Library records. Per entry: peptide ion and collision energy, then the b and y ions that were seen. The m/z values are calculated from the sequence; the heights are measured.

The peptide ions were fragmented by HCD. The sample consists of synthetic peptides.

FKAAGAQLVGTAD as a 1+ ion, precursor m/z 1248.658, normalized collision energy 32
276.171, 219 [b2];
347.208, 263 [b3];
546.303, 419 [b6];
674.362, 824 [b7];
787.446, 999 [b8];
886.515, 866 [b9];
1044.584, 262 [b11]

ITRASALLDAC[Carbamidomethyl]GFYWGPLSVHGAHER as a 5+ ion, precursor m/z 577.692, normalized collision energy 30
175.119, 89 [y1];
215.139, 22 [b2];
300.677, 7 [b6++];
304.162, 35 [y2];
353.673, 89 [y6++];
357.219, 29 [b7++];
368.197, 61 [y10+++];
371.240, 23 [b3];
387.204, 12 [y11+++];
403.207, 22 [y7++];
413.761, 21 [b8++];
441.220, 45 [y3];
446.723, 141 [y8++];
449.230, 8 [y12+++];
471.274, 141 [b9++];
503.265, 96 [y9++];
506.793, 43 [b10++];
512.258, 40 [y4];
529.309, 28 [b5];
551.791, 485 [y10++];
569.279, 294 [y5];
580.302, 999 [y11++];
600.346, 364 [b6];
615.319, 52 [b12++];
624.958, 8 [y16+++];
673.342, 542 [y12++];
688.853, 11 [b13++];
706.338, 324 [y6];
713.430, 585 [b7];
754.873, 233 [y13++];
770.385, 26 [b14++];
805.406, 110 [y7];
826.515, 124 [b8];
856.918, 92 [y15++];
892.438, 183 [y8];
936.934, 20 [y16++];
941.541, 96 [b9];
1005.522, 34 [y9];
1012.579, 77 [b10];
1102.575, 39 [y10];
1159.597, 67 [y11];
1229.631, 71 [b12];
1376.699, 27 [b13]

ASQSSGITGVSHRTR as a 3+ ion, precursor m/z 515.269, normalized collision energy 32
159.076, 117 [b2];
175.119, 34 [y1];
285.167, 13 [y4++];
287.135, 19 [b3];
328.683, 17 [y5++];
374.167, 21 [b4];
406.728, 68 [y7++];
457.252, 226 [y8++];
513.794, 64 [y9++];
542.305, 303 [y10++];
585.821, 443 [y11++];
629.337, 999 [y12++];
693.366, 301 [y13++];
736.882, 83 [y14++]

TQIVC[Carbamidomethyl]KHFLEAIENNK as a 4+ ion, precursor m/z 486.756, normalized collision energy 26
147.113, 57 [y1];
230.114, 440 [b2];
252.624, 10 [y4++];
261.156, 92 [y2];
309.166, 95 [y5++];
343.198, 157 [b3];
344.685, 9 [y6++];
375.199, 220 [y3];
434.229, 65 [b7++];
442.266, 50 [b4];
443.232, 90 [b11+++];
480.927, 10 [b12+++];
504.241, 999 [y4];
507.763, 53 [b8++];
534.608, 14 [y13+++];
572.303, 101 [y14+++];
617.325, 239 [y5];
628.826, 259 [b10++];
664.345, 835 [b11++];
688.362, 118 [y6];
720.887, 55 [b12++];
751.875, 42 [y12++];
785.408, 52 [b13++];
801.409, 13 [y13++];
817.405, 61 [y7];
930.489, 12 [y8];
1014.519, 13 [b8]

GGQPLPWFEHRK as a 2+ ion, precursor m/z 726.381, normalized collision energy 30
115.050, 78 [b2];
147.113, 15 [y1];
243.109, 236 [b3];
303.214, 35 [y2];
340.162, 191 [b4];
440.273, 108 [y3];
453.246, 144 [b5];
500.262, 477 [y7++];
550.298, 10 [b6];
556.804, 38 [y8++];
569.315, 65 [y4];
605.330, 348 [y9++];
653.328, 12 [b11++];
716.384, 99 [y5];
902.463, 63 [y6];
999.516, 999 [y7];
1209.653, 303 [y9]

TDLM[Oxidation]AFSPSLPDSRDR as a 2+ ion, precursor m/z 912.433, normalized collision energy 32
175.119, 975 [y1];
217.082, 289 [b2];
290.146, 130 [y2];
330.166, 383 [b3];
446.247, 58 [y3];
473.241, 90 [y8++];
477.201, 217 [b4];
521.767, 430 [y9++];
533.279, 999 [y4];
548.238, 220 [b5];
565.283, 271 [y10++];
638.818, 185 [y11++];
674.336, 353 [y12++];
695.307, 87 [b6];
745.359, 303 [y6];
747.854, 70 [y13++];
782.339, 66 [b7];
804.396, 964 [y14++];
861.909, 37 [y15++];
966.424, 41 [b9];
1042.528, 322 [y9];
1129.560, 177 [y10];
1276.628, 64 [y11];
1347.665, 105 [y12];
1649.748, 62 [b15]

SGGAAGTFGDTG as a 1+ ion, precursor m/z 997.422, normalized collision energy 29
177.087, 146 [y2];
202.082, 208 [b3];
273.119, 572 [b4];
292.114, 77 [y3];
344.156, 657 [b5];
349.135, 139 [y4];
401.178, 314 [b6];
496.204, 999 [y5];
502.226, 583 [b7];
597.251, 496 [y6];
649.294, 471 [b8];
654.273, 552 [y7];
706.315, 151 [b9];
725.310, 440 [y8];
796.347, 114 [y9];
821.342, 540 [b10];
853.369, 72 [y10];
922.390, 255 [b11]

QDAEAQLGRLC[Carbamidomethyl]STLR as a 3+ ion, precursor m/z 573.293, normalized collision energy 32
175.119, 209 [y1];
244.093, 57 [b2];
288.203, 25 [y2];
315.130, 14 [b3];
453.253, 24 [y7++];
476.283, 17 [y4];
481.764, 299 [y8++];
538.306, 405 [y9++];
602.335, 404 [y10++];
636.313, 25 [y5];
637.854, 999 [y11++];
702.375, 320 [y12++];
737.893, 591 [y13++];
749.397, 58 [y6];
795.407, 284 [y14++]

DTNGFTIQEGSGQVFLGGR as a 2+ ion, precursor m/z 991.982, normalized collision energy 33
175.119, 186 [y1];
217.082, 66 [b2];
232.140, 90 [y2];
289.162, 373 [y3];
388.146, 296 [b4];
402.246, 236 [y4];
535.215, 72 [b5];
549.314, 410 [y5];
636.262, 73 [b6];
648.383, 151 [y6];
776.441, 46 [y7];
833.463, 258 [y8];
920.495, 135 [y9];
977.516, 899 [y10];
1106.559, 567 [y11];
1234.617, 999 [y12];
1347.702, 455 [y13];
1448.749, 625 [y14];
1652.839, 55 [y16]